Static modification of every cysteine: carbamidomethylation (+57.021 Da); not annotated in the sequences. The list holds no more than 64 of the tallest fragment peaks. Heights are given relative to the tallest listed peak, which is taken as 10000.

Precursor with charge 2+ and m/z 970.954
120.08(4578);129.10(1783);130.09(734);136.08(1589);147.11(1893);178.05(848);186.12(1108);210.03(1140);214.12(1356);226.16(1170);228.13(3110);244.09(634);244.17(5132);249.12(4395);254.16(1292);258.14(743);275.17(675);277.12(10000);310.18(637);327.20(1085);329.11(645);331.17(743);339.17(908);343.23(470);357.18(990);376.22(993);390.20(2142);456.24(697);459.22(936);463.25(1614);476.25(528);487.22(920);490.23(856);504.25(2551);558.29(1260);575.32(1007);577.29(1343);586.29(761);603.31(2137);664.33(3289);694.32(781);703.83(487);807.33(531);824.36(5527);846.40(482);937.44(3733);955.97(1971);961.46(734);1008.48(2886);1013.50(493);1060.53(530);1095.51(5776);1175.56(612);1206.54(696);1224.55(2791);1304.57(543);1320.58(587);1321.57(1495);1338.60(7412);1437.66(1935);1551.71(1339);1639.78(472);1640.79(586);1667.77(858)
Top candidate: FELNVNESALCSNSTQK (0.99)
Chemical formula: C80H129N23O31S; Explained intensity: 78%; Cleavages seen: 15 of 16; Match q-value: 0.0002; From protein: NACHT, LRR and PYD domains-containing protein 11 (NLRP11, P59045); Organism: Homo sapiens; Measured neutral mass: 1939.893 Da
Matched peaks:
120.08: immonium F
129.10: y1-H2O+
130.09: y1-NH3+
147.11: y1+
186.12: int NV-CO
214.12: int NV
228.13: int LN
244.09: int NE
249.12: a2+
258.14: y2-NH3+
275.17: y2+
277.12: b2+
327.20: int LNV
339.17: int ELN-H2O
357.18: int ELN
376.22: y3+
390.20: b3+
456.24: int ELNV
463.25: y4+
476.25: a4+
487.22: b4-NH3+
504.25: b4+
575.32: a5+
577.29: y5+
586.29: b5-NH3+
603.31: b5+
664.33: y6+
807.33: y7-NH3+
824.36: y7+
846.40: b7+
937.44: y8+
1008.48: y9+
1095.51: y10+
1206.54: y11-H2O+
1224.55: y11+
1320.58: y12-H2O+
1321.57: y12-NH3+
1338.60: y12+
1437.66: y13+
1551.71: y14+

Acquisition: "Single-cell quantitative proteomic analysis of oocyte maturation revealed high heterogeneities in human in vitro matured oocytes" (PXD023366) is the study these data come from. Sample origin: Homo sapiens. The sample: material: oocyte (single cell); time: metaphase II; treatment: in vivo maturation. The protease here was trypsin. Instrument and fragmentation method: Q Exactive HF, HCD.